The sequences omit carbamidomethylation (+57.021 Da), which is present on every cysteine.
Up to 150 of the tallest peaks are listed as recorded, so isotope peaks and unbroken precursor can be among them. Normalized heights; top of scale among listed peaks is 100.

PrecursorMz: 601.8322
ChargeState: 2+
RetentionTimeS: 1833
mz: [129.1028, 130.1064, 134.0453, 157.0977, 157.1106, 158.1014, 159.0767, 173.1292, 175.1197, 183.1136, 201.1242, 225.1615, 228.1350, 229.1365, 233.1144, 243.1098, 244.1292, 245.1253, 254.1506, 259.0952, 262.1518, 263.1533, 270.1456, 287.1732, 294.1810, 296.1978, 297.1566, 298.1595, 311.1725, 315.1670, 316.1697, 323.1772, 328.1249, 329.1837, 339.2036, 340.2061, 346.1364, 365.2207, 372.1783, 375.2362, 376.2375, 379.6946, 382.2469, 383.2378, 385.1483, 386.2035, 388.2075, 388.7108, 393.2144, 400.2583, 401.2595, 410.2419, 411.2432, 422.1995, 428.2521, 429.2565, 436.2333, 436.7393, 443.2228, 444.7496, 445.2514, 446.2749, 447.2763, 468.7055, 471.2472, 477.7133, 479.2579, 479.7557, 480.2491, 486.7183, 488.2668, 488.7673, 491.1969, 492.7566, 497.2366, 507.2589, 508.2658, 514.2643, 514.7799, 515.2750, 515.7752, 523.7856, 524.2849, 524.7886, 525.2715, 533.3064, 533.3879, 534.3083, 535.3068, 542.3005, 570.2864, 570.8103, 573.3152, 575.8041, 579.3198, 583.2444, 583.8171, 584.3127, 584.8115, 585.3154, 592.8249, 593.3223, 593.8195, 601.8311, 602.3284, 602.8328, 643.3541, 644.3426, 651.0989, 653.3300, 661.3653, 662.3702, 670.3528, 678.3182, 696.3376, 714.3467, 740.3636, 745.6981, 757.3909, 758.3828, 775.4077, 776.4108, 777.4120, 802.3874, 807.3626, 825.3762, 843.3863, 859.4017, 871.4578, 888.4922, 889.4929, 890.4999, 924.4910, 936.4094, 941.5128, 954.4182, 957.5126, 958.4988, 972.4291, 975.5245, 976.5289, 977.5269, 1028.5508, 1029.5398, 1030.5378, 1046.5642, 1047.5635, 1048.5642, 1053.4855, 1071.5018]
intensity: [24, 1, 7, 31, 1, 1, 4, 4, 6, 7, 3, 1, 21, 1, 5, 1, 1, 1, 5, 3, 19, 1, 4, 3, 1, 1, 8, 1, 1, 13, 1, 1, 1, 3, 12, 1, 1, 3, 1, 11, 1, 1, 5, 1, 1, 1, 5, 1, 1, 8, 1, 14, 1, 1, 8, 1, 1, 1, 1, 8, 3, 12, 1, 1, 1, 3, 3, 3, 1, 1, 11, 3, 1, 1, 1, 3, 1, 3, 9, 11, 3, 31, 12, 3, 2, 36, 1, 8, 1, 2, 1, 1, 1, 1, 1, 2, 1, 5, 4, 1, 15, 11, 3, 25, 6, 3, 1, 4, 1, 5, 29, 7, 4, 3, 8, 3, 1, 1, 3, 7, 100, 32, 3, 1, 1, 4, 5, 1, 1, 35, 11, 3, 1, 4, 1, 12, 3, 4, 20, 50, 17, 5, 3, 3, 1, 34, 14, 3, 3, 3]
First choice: GVASLNQSALSR
Estimated probability: 99%
PTMs: none; Monoisotopic mass: 1201.6415 Da; Error: +6.9 ppm; Share of listed intensity explained: 82%; Cleavages seen: 11 of 11; Precursor neutral mass: 1201.650 Da
Fragment assignments:
  129.1028 a2
  130.1064 a2 M+1
  157.0977 b2
  157.1106 y1-H2O
  158.1014 b2 M+1
  159.0767 int AS
  173.1292 int SL-CO
  175.1197 y1
  183.1136 int SL-H2O
  201.1242 int SL
  228.1350 b3
  229.1365 b3 M+1
  243.1098 int NQ
  245.1253 y2-NH3
  262.1518 y2
  263.1533 y2 M+1
  287.1732 a4
  297.1566 b4-H2O
  298.1595 b4-H2O M+1
  315.1670 b4
  316.1697 b4 M+1
  375.2362 y3
  376.2375 y3 M+1
  379.6946 y7-NH3²⁺
  386.2035 int ASLN
  388.2075 y7²⁺
  388.7108 y7²⁺ M+1
  400.2583 a5
  401.2595 a5 M+1
  410.2419 b5-H2O
  411.2432 b5-H2O M+1
  428.2521 b5
  429.2565 b5 M+1
  436.2333 y8-NH3²⁺
  436.7393 y8-NH3²⁺ M+1
  444.7496 y8²⁺
  445.2514 y8²⁺ M+1
  446.2749 y4
  447.2763 y4 M+1
  479.2579 y9-H2O²⁺
  479.7557 y9-NH3²⁺
  488.2668 y9²⁺
  488.7673 y9²⁺ M+1
  514.7799 y10-H2O²⁺
  515.2750 y10-NH3²⁺
  515.7752 y10-NH3²⁺ M+1
  523.7856 y10²⁺
  524.2849 y10²⁺ M+1
  524.7886 y10²⁺ M+2
  525.2715 b6-NH3
  533.3064 y5
  534.3083 y5 M+1
  535.3068 y5 M+2
  542.3005 b6
  573.3152 y11²⁺
  592.8249 parent-H2O²⁺
  593.3223 parent-H2O²⁺ M+1
  593.8195 parent-H2O²⁺ M+2
  601.8311 parent²⁺
  602.3284 parent²⁺ M+1
  602.8328 parent²⁺ M+2
  643.3541 y6-H2O
  644.3426 y6-NH3
  653.3300 b7-NH3
  661.3653 y6
  662.3702 y6 M+1
  670.3528 b7
  740.3636 b8-NH3
  757.3909 b8
  758.3828 y7-NH3
  775.4077 y7
  776.4108 y7 M+1
  777.4120 y7 M+2
  888.4922 y8
  889.4929 y8 M+1
  890.4999 y8 M+2
  941.5128 b10
  957.5126 y9-H2O
  958.4988 y9-NH3
  975.5245 y9
  976.5289 y9 M+1
  977.5269 y9 M+2
  1029.5398 y10-NH3
  1030.5378 y10-NH3 M+1
  1046.5642 y10
  1047.5635 y10 M+1
  1048.5642 y10 M+2

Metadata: Derived from Homo sapiens. Digestion enzyme: trypsin. Note that fragmentation was by HCD.